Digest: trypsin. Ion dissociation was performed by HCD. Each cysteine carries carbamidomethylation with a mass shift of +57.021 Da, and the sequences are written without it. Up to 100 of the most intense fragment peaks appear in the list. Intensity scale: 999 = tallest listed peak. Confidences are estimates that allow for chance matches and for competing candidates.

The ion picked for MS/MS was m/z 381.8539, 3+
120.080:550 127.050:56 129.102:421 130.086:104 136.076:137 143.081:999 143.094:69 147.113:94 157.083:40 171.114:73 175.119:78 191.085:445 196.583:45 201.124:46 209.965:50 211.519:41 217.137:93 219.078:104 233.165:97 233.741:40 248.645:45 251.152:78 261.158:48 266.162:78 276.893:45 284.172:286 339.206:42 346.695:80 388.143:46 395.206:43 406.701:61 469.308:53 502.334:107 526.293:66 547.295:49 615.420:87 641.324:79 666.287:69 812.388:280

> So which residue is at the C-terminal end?
K (lysine).

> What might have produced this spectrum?
1. SMIGNDELHK, probability 0.99

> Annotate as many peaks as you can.
129.102 = y1-H2O, 130.086 = y1-NH3, 147.113 = y1, 191.085 = a2, 219.078 = b2, 266.162 = y2-H2O, 284.172 = y2, 406.701 = y7++, 526.293 = y4, 641.324 = y5, 812.388 = y7

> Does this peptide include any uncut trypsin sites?
The peptide contains none.

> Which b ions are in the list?
b2.

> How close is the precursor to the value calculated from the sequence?
Theoretical m/z 381.8536; mass error +0.8 ppm.

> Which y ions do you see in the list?
y1, y2, y4, y5 and y7.